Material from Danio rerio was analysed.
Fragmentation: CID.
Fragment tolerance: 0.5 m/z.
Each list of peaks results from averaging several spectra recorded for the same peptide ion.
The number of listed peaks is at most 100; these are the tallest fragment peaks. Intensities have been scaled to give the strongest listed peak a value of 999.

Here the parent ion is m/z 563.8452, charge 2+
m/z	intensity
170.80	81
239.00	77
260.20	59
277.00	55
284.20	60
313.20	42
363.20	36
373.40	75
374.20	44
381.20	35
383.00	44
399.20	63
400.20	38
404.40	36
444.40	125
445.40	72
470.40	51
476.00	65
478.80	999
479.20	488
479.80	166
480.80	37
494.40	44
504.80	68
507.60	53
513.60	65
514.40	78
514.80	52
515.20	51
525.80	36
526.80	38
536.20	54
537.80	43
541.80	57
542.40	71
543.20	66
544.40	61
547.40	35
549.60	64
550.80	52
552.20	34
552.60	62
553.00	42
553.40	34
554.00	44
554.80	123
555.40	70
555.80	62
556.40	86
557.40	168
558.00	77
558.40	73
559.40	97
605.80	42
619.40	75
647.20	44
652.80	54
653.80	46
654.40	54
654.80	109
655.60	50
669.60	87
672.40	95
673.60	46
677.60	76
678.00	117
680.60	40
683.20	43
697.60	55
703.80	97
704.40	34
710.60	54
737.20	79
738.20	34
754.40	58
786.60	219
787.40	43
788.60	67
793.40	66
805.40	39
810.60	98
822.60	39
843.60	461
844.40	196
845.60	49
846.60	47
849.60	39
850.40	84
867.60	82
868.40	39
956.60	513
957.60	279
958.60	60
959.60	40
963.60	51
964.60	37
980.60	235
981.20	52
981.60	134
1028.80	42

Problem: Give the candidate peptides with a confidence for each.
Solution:
* VALGNDIALIK (99%)

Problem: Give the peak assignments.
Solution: 478.80 = y9++, 956.60 = y9, 843.60 = y8, 957.60 = y9 isotope, 980.60 = b10, 786.60 = y7, 844.40 = y8 isotope, 557.40 = y5, 444.40 = y4, 554.80 = p-H2O++, 672.40 = y6, 850.40 = b9-NH3, 867.60 = b9, 373.40 = y3, 284.20 = b3, 260.20 = y2, 754.40 = b8, 654.40 = y6-H2O, 963.60 = b10-NH3, 673.60 = y6 isotope, 787.40 = y7 isotope, 313.20 = a4, 868.40 = b9 isotope, 849.60 = b9-H2O, 964.60 = b10-NH3 isotope, 552.20 = b6-H2O

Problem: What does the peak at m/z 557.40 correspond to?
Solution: m/z 557.40 is labelled y5, which refers to the last 5 residues (IALIK), charge 1+.

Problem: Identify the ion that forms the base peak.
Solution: m/z 478.80 is assigned as y9++, that is, the last 9 residues (LGNDIALIK), charge 2+.

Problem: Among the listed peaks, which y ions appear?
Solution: y2, y3, y4, y5, y6, y7, y8 and y9.